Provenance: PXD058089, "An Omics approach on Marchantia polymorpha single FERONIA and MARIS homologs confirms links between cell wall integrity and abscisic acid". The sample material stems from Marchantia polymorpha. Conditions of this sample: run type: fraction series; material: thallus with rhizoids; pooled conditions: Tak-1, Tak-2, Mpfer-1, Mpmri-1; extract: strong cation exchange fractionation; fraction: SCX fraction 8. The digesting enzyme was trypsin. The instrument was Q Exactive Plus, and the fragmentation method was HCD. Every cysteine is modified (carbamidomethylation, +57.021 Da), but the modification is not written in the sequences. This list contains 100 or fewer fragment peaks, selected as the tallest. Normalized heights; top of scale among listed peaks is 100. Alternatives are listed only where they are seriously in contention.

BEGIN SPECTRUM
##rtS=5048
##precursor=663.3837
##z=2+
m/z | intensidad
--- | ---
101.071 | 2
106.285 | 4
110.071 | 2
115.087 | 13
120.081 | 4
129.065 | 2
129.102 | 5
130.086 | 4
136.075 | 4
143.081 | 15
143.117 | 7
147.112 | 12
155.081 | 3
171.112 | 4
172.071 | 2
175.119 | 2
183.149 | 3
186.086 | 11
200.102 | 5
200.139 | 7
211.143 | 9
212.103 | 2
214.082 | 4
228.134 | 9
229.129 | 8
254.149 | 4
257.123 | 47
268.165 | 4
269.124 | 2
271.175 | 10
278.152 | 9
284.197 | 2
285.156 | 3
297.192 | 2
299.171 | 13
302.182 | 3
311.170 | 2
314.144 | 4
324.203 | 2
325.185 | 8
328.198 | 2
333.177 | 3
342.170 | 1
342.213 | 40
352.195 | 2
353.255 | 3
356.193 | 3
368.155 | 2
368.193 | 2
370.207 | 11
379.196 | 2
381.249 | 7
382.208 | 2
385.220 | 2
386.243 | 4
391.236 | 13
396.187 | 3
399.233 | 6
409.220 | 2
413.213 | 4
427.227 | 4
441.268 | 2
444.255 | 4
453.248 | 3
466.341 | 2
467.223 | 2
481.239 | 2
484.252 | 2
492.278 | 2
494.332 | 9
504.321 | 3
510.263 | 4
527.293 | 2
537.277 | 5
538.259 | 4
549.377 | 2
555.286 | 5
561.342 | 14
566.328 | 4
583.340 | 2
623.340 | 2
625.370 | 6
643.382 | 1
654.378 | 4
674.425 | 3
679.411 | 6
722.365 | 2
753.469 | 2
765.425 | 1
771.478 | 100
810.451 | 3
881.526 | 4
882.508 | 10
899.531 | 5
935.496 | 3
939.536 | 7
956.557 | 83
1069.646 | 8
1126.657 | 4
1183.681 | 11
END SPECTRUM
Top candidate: AAGGIGQPLGLLMK
Assignment confidence: near certain
Modified residues: none
Chemical formula: C59H104N16O16S
Error: -0.6 ppm
Cleavages seen: 12 of 13
From protein: Malate dehydrogenase (AXG93_4905s1040, A0A176VHL4)
Residues: 42-55
Precursor neutral mass: 1324.753 Da
Termini: one end was not made by the enzyme
Fragment assignments:
- 147.112: y1
- 278.152: y2
- 391.236: y3
- 504.321: y4
- 561.342: y5
- 674.425: y6
- 771.478: y7
- 386.243: y7^2
- 899.531: y8
- 956.557: y9
- 1069.646: y10
- 1126.657: y11
- 1183.681: y12
- 143.081: b2
- 200.102: b3
- 257.123: b4
- 370.207: b5
- 427.227: b6
- 555.286: b7
- 765.425: b9
- 129.102: y1-H2O
- 130.086: y1-NH3
- 882.508: y8-NH3
- 939.536: y9-NH3
- 352.195: b5-H2O
- 409.220: b6-H2O
- 537.277: b7-H2O
- 538.259: b7-NH3
- 115.087: a2
- 229.129: a4
- 342.213: a5
- 399.233: a6
- 527.293: a7
- 654.378: precursor-H2O^2
- 129.065: int(AG)
- 143.117: int(GI-CO)
- 171.112: int(GI)
- 183.149: int(PL-CO)
- 186.086: int(GQ)
- 211.143: int(PL)
- 228.134: int(GGI)
- 268.165: int(PLG)
- 284.197: int(LGL)
- 285.156: int(GGIG)
- 299.171: int(IGQ)
- 356.193: int(GIGQ)
- 381.249: int(PLGL)
- 494.332: int(PLGLL)
- 625.370: int(PLGLLM)
- 101.071: immonium Q